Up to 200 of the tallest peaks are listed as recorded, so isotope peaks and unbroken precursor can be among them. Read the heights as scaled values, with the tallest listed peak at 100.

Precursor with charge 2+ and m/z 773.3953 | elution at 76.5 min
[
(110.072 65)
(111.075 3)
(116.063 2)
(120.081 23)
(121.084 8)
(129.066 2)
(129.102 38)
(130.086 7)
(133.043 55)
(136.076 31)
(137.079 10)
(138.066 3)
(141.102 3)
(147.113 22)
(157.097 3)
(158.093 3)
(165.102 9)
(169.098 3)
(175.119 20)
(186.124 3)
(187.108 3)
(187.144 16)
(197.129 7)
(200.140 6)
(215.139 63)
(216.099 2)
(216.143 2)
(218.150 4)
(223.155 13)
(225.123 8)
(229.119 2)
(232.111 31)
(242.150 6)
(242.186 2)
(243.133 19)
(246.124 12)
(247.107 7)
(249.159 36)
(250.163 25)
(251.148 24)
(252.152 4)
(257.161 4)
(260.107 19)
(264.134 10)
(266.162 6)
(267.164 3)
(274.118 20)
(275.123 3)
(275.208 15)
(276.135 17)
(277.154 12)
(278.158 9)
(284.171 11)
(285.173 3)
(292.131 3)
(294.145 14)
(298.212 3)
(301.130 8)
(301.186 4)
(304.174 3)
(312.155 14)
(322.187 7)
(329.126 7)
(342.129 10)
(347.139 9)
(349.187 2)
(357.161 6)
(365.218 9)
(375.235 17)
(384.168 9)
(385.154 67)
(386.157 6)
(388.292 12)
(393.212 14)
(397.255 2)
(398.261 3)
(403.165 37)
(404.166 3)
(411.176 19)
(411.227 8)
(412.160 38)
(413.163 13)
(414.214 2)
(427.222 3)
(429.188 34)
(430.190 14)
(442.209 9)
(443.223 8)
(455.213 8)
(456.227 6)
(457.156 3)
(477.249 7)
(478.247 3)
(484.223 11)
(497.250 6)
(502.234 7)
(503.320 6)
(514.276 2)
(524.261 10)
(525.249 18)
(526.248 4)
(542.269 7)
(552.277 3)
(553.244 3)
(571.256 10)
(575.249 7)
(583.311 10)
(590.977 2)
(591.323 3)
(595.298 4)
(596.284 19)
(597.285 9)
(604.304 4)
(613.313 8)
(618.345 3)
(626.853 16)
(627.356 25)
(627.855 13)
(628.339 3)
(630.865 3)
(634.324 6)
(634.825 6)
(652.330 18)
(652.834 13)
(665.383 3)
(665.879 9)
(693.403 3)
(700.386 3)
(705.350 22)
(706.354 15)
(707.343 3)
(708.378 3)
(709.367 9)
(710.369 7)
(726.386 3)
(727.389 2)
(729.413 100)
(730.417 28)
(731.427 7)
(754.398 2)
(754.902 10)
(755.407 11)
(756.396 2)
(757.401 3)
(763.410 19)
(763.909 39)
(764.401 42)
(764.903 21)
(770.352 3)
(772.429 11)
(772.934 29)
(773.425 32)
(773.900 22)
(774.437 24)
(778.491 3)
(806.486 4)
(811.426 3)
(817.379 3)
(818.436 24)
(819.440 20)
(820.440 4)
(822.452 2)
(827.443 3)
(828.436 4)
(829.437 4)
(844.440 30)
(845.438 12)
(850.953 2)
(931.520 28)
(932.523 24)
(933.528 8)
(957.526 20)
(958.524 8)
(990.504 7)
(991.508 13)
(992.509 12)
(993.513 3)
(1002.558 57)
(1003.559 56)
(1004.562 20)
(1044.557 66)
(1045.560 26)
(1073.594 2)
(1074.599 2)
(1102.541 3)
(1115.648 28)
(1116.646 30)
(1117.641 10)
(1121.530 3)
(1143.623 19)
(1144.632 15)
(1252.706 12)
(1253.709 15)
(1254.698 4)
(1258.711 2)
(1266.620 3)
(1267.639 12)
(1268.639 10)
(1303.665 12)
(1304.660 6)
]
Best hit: EIC[Carbamidomethyl]VSLDPEDIKK [near certain, 99%]
Mods: carbamidomethylation on C3; Formula: C66H112N16O24S; Monoisotopic mass: 1544.7756 Da; Precursor error: +0.3 ppm; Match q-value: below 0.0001; Source protein: Eukaryotic translation initiation factor 3 subunit J (v1g240395, A7RSH7); Protein's organism: Nematostella vectensis
Ions assigned: [(129.10, "y_1-H2O"), (130.09, "y_1-NH3"), (133.04, "imm C(cam)"), (147.11, "y_1"), (215.14, "a_2"), (216.14, "a_2 13C"), (225.12, "b_2-H2O"), (243.13, "b_2"), (275.21, "y_2"), (329.13, "internal C[Carbamidomethyl]VS-H2O"), (342.13, "internal DPE"), (347.14, "internal C[Carbamidomethyl]VS"), (385.15, "b_3-H2O"), (386.16, "b_3-H2O 13C"), (388.29, "y_3"), (403.17, "b_3"), (404.17, "b_3 13C"), (414.21, "y_7-NH3++"), (455.21, "internal LDPE"), (457.16, "internal DPED"), (484.22, "b_4-H2O"), (502.23, "b_4"), (503.32, "y_4"), (571.26, "b_5-H2O"), (583.31, "internal PEDIK"), (652.33, "y_11++"), (652.83, "y_11++ 13C"), (729.41, "y_6"), (730.42, "y_6 13C"), (731.43, "y_6 13C2"), (817.38, "b_7"), (844.44, "y_7"), (845.44, "y_7 13C"), (957.53, "y_8"), (958.52, "y_8 13C"), (1044.56, "y_9"), (1045.56, "y_9 13C"), (1143.62, "y_10"), (1144.63, "y_10 13C"), (1303.67, "y_11"), (1304.66, "y_11 13C")]

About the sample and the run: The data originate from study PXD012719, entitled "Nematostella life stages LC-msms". The analysed material came from Nematostella vectensis. For digestion, trypsin was used. Instrument: Q Exactive, HCD.